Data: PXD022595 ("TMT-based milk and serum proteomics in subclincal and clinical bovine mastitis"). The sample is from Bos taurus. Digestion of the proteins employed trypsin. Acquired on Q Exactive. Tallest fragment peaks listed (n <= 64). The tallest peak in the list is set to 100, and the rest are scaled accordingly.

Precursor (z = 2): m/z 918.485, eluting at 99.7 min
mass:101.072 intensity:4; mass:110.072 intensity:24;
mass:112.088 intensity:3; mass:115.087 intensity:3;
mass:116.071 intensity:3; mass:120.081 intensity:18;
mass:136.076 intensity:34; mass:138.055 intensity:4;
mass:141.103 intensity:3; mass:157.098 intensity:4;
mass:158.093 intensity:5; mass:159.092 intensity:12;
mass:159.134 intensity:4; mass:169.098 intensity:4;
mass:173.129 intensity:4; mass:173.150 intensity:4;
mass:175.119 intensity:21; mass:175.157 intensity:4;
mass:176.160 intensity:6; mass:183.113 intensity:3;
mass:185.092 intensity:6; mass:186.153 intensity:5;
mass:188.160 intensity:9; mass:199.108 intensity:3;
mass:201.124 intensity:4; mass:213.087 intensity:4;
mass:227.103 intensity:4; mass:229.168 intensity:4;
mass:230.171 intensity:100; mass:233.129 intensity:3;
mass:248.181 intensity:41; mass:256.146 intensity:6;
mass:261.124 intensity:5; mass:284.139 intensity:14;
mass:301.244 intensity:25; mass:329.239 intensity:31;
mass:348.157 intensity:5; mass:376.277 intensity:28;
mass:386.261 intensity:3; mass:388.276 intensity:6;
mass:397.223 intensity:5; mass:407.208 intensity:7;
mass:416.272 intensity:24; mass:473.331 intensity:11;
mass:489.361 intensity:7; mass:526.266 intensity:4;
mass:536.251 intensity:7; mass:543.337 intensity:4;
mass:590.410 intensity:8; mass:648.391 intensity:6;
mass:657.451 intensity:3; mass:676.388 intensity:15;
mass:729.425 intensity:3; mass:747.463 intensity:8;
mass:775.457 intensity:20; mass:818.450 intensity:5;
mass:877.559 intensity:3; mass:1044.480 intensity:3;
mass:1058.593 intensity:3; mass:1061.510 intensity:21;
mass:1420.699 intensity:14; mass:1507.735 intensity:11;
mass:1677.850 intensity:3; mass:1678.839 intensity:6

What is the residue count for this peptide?
It has 13 residues.

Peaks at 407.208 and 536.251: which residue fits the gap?
The difference is 129.043, which corresponds to glutamate (E), residue mass 129.043.

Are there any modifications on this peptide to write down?
Yes, record a TMT 6/10/11-plex tag on the N-terminus.

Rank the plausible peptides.
[+229.1629]-VSPYVPWIEETMR [confident, 99%]

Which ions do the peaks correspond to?
Imm-R-NH3 (112.09); Imm-Y (136.08); y1-NH3+ (158.09); Imm-W (159.09); y1+ (175.12); cleaved tag (230.17); a1+ (301.24); b1+ (329.24); internal-SPY (348.16); a2+ (388.28); internal-PWI (397.22); y3+ (407.21); b2+ (416.27); internal-PWIE (526.27); y4+ (536.25); a4+ (648.39); b4+ (676.39); a5+ (747.46); b5+ (775.46); y8-NH3+ (1044.48); b7+ (1058.59); y8+ (1061.51); y11+ (1420.70); y12+ (1507.74)

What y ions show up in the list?
y1, y3, y4, y8, y11 and y12.

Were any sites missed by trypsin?
No, none.

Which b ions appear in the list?
b1, b2, b4, b5 and b7.

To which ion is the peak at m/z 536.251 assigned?
Peak at m/z 536.251, assigned y4+: the last 4 residues (ETMR), charge 1+.